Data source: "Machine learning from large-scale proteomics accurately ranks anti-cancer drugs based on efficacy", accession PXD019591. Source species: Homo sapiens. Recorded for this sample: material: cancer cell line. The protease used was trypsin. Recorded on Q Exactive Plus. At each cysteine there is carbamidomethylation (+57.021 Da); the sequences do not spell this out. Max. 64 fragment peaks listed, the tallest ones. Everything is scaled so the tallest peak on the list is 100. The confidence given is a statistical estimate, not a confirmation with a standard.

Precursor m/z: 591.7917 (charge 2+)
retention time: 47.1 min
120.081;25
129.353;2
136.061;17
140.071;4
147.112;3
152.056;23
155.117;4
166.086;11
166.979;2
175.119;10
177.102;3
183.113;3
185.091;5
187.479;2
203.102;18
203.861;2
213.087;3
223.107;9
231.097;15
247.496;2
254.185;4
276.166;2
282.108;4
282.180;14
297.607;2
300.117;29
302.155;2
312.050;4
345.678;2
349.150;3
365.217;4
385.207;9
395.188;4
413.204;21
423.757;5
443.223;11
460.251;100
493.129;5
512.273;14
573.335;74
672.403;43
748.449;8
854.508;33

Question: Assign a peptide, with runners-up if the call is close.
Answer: TES(ph)LVIPSTR, 0.99

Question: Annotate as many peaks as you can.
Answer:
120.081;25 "none"
129.353;2 "none"
136.061;17 "none"
140.071;4 "none"
147.112;3 "none"
152.056;23 "none"
155.117;4 "none"
166.086;11 "none"
166.979;2 "none"
175.119;10 "y1+"
177.102;3 "none"
183.113;3 "none"
185.091;5 "internal-PS"
187.479;2 "none"
203.102;18 "a2+"
203.861;2 "none"
213.087;3 "b2-H2O+"
223.107;9 "none"
231.097;15 "b2+"
247.496;2 "none"
254.185;4 "none"
276.166;2 "y2+"
282.108;4 "none"
282.180;14 "none"
297.607;2 "none"
300.117;29 "b3-H3PO4+"
302.155;2 "none"
312.050;4 "none"
345.678;2 "none"
349.150;3 "none"
365.217;4 "none"
385.207;9 "none"
395.188;4 "none"
413.204;21 "b4-H3PO4+"
423.757;5 "none"
443.223;11 "y4-NH3+"
460.251;100 "y4+"
493.129;5 "none"
512.273;14 "b5-H3PO4+"
573.335;74 "y5+"
672.403;43 "y6+"
748.449;8 "none"
854.508;33 "y8-H3PO4+"

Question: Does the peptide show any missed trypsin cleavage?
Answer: None present.